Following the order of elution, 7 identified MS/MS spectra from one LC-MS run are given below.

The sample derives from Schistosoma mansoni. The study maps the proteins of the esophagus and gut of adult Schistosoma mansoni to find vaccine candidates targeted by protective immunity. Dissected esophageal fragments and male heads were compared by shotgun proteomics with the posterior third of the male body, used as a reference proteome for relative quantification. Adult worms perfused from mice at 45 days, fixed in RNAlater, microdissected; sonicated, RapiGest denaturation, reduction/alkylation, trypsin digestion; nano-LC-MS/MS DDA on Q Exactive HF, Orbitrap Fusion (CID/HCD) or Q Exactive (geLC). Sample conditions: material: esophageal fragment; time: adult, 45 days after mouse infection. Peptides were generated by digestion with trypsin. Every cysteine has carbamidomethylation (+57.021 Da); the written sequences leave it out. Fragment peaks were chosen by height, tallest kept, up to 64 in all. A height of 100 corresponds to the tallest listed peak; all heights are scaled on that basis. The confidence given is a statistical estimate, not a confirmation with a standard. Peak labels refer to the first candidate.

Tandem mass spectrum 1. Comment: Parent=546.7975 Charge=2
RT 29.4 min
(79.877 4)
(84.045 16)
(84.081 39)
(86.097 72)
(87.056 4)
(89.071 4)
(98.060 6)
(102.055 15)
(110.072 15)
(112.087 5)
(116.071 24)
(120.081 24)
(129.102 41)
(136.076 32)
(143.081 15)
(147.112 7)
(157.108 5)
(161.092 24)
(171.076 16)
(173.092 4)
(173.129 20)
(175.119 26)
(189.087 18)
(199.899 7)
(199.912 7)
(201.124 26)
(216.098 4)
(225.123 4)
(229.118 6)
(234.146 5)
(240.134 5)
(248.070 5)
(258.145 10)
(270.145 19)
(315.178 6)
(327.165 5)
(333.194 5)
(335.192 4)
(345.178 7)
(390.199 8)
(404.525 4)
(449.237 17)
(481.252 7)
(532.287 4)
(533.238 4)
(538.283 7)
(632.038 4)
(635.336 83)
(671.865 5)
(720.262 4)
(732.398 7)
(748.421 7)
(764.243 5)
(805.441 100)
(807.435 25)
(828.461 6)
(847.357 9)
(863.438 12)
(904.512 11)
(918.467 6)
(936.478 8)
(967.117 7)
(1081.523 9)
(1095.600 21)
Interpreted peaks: y1 147.112, y2 234.146, y3 335.192, y4 449.237, y6 635.336, y7 748.421, y8 805.441, y9 904.512, b2 189.087, b4 345.178, y1-H2O 129.102, b2-H2O 171.076, b3-H2O 270.145, b4-H2O 327.165, a2 161.092, p-NH3^2 538.283, int(TV-CO) 173.129, int(TV) 201.124, int(NT) 216.098, int(TVG-H2O) 240.134, int(TVG) 258.145, imm. K-NH3 84.081, imm. L/I 86.097, imm. N 87.056
Peptide candidates:
1. STVGISVNTSK - 0.99
Elemental formula: C45H81N13O18 | Residues the ladder does not order: S1-T2, S6-V7

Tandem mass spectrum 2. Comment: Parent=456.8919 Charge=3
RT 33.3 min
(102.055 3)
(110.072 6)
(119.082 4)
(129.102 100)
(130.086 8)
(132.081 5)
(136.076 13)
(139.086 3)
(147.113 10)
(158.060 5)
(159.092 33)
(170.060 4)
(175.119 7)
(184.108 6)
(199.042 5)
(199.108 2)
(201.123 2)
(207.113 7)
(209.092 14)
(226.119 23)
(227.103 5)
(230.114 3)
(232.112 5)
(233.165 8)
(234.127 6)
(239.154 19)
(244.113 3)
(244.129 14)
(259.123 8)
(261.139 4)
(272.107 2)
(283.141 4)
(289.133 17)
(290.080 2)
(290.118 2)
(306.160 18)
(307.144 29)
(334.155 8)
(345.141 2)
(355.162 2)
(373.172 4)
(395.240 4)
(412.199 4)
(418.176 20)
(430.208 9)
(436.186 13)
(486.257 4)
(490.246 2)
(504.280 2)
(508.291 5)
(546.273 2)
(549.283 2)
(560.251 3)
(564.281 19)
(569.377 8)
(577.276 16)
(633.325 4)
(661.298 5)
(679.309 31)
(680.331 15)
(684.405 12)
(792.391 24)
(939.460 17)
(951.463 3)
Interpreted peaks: y1 147.113, y2 307.144, y3 436.186, y4 564.281, y5 679.309, y6 792.391, y7 939.460, b2 244.129, b3 430.208, b4 577.276, y1-H2O 129.102, y1-NH3 130.086, y2-H2O 289.133, y2-NH3 290.118, y3-H2O 418.176, y4-H2O 546.273, y5-H2O 661.298, b2-H2O 226.119, b2-NH3 227.103, b3-H2O 412.199, b4-NH3 560.251, a4 549.283, int(EC) 290.080, int(WF-CO) 306.160, int(WF) 334.155, int(DKE-H2O) 355.162, int(DKE) 373.172, int(IDKE) 486.257, int(FIDK) 504.280, imm. E 102.055, imm. W 159.092
Peptide candidates:
1. DKWFIDKECK - 0.99
Elemental formula: C62H93N15O18S | Residues the ladder does not order: D1-K2

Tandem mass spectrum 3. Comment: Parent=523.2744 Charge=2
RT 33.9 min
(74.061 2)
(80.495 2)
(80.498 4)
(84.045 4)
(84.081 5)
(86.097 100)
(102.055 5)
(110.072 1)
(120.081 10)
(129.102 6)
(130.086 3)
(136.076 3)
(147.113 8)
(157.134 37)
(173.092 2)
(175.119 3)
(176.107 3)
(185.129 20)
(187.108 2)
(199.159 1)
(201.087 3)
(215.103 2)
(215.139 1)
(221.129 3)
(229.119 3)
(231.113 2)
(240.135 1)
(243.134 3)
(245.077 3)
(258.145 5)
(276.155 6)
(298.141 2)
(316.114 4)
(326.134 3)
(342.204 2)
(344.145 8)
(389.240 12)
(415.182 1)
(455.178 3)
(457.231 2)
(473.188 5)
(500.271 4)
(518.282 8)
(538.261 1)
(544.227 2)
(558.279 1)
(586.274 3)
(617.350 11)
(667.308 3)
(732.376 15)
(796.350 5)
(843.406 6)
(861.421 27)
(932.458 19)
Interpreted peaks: y1 147.113, y2 276.155, y3 389.240, y4 518.282, y5 617.350, y6 732.376, y7 861.421, y8 932.458, b2 185.129, y1-H2O 129.102, y1-NH3 130.086, y2-H2O 258.145, y4-H2O 500.271, y7-H2O 843.406, a2 157.134, int(AE-CO) 173.092, int(DV-CO) 187.108, int(AE) 201.087, int(DV) 215.103, int(EL-CO) 215.139, int(VE) 229.119, int(EL) 243.134, int(ED) 245.077, int(AED) 316.114, int(EDV-H2O) 326.134, int(VEL) 342.204, int(EDV) 344.145, int(AEDV) 415.182, int(DVEL) 457.231, int(EDVE) 473.188, imm. E-H2O 84.045, imm. K-NH3 84.081, imm. L/I 86.097, imm. E 102.055
Peptide candidates:
1. LAEDVELEK - 0.99
Elemental formula: C45H76N10O18 | Residues the ladder does not order: none

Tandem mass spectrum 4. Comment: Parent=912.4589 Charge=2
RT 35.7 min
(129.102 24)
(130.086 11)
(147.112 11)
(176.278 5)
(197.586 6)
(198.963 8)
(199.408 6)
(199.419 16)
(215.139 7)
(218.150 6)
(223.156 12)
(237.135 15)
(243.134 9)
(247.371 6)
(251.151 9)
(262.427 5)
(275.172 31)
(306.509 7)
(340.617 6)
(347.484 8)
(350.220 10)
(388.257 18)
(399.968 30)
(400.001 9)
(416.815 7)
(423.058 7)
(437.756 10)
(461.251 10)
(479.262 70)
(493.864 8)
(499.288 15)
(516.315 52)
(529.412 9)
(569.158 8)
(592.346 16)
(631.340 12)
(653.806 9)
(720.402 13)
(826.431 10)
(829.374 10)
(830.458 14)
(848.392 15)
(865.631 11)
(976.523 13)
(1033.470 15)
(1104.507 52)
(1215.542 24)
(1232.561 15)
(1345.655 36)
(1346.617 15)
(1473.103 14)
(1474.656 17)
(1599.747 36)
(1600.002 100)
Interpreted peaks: y1 147.112, y2 218.150, y3 275.172, y4 388.257, y5 516.315, b2 243.134, b4 479.262, b5 592.346, b6 720.402, b9 976.523, y1-H2O 129.102, y1-NH3 130.086, y5-NH3 499.288, b4-H2O 461.251, b8-H2O 830.458, a2 215.139, int(IVH) 350.220
Peptide candidates:
1. EIVHIQAGQCGNQIGAK at M+1 - 0.90
Elemental formula: C76H127N25O25S | Residues the ladder does not order: E1-I2, V3-H4, A7-Q9, C10-N12

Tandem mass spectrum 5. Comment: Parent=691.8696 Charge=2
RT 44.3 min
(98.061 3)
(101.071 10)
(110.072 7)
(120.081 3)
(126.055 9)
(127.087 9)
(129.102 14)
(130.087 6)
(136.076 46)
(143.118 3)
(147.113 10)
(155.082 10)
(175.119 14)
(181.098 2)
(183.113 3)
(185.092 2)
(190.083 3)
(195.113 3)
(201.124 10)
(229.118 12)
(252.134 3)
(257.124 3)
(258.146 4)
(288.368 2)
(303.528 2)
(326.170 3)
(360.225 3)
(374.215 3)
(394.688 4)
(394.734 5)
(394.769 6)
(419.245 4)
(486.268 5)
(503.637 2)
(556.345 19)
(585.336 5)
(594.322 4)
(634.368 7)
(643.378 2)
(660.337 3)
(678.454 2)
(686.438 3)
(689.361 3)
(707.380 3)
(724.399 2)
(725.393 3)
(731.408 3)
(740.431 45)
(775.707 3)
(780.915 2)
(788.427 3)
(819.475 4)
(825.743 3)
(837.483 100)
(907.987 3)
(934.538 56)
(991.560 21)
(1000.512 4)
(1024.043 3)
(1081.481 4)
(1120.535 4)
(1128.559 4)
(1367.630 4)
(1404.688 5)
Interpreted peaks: y1 147.113, y3 360.225, y5 556.345, y6 643.378, y7 740.431, y8 837.483, y8^2 419.245, y9 934.538, y10 991.560, b2 229.118, y1-H2O 129.102, y1-NH3 130.087, y8-H2O 819.475, b11-NH3 1120.535, a2 201.124, int(GP-CO) 127.087, int(GP) 155.082, int(PS) 185.092, int(PP) 195.113, int(GPP) 252.134, int(PSPVNV) 594.322, imm. Y 136.076
Peptide candidates:
1. LDYGPPPSPVNVK - 0.99
Elemental formula: C64H99N15O19 | Residues the ladder does not order: L1-D2, P9-V10, N11-V12

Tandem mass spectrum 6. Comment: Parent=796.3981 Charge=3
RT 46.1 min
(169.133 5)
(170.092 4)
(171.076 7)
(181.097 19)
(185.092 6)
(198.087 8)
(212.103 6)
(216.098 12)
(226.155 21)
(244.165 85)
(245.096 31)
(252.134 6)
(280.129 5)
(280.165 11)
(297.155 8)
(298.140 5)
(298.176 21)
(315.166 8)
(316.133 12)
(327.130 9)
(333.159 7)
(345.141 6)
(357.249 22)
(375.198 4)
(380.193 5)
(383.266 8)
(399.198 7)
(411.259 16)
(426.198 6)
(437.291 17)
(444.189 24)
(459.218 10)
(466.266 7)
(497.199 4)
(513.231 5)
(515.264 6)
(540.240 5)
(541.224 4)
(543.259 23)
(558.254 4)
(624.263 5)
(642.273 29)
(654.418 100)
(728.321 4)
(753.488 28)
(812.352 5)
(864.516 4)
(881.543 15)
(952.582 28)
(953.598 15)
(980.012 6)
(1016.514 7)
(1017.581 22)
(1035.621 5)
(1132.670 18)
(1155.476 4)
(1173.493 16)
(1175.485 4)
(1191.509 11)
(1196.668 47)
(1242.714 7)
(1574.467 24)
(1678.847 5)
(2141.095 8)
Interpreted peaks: y2 244.165, y3 357.249, y6 654.418, y7 753.488, y8 881.543, y9 952.582, y11 1196.668, b2 216.098, b3 315.166, b5 558.254, b11 1191.509, y2-H2O 226.155, y8-NH3 864.516, y10-CH4SO 1035.621, y11-CH4SO 1132.670, b2-H2O 198.087, b3-H2O 297.155, b3-NH3 298.140, b4-H2O 426.198, b5-H2O 540.240, b5-NH3 541.224, b6-NH3 642.273, b7-H2O 728.321, b11-H2O 1173.493, int(PM(ox)) 245.096, int(VPT-H2O) 280.165, int(VPT) 298.176, int(PM(ox)A) 316.133, int(ENT-H2O) 327.130, int(ENT) 345.141, int(PTVL) 411.259, int(PM(ox)AQ) 444.189, int(PM(ox)AQV) 543.259
Peptide candidates:
1. QSVENTSTQTDPM(ox)AQVPTVLPK - 0.90
Elemental formula: C100H167N27O38S | Residues the ladder does not order: Q1-S2, E4-N5, T6-D11, P12-M13, P17-V19, P21-K22

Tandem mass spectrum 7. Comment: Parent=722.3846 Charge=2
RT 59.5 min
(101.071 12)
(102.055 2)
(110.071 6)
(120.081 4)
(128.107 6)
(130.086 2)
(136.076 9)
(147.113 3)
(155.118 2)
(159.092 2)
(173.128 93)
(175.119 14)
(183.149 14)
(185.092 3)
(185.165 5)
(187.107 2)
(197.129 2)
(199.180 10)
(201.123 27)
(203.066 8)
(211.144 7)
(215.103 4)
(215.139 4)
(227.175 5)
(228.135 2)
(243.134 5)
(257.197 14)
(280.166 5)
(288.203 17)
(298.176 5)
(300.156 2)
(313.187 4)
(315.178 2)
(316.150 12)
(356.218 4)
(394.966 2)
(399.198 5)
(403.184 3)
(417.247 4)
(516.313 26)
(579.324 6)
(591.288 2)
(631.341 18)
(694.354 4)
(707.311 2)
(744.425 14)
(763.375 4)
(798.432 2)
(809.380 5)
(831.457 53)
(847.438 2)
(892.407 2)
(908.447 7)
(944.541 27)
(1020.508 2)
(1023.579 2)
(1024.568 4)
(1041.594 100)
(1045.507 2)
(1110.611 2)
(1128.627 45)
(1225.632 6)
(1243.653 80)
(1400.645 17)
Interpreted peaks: y1 175.119, y2 288.203, y3 417.247, y4 516.313, y5 631.341, y6 744.425, y7 831.457, y8 944.541, y9 1041.594, y10 1128.627, y11 1243.653, b2 201.123, b3 316.150, b4 403.184, y9-H2O 1023.579, y9-NH3 1024.568, y10-H2O 1110.611, y11-H2O 1225.632, a2 173.128, int(PL-CO) 183.149, int(SP) 185.092, int(VD-CO) 187.107, int(DS) 203.066, int(PL) 211.144, int(VD) 215.103, int(EL-CO) 215.139, int(EL) 243.134, int(SPL-H2O) 280.166, int(SPL) 298.176, imm. E 102.055
Peptide candidates:
1. TVDSPLSIDVELR - 0.90
Elemental formula: C62H106N16O23 | Residues the ladder does not order: T1-V2
Probable co-eluting peptide: LLELAQVPEEHVDDFASVR (3+, m/z 723.04): b2 227.175, b3 356.218, y5 579.324, y6 694.354, y7 809.380, y8 908.447, y9 1045.507, y12 1400.645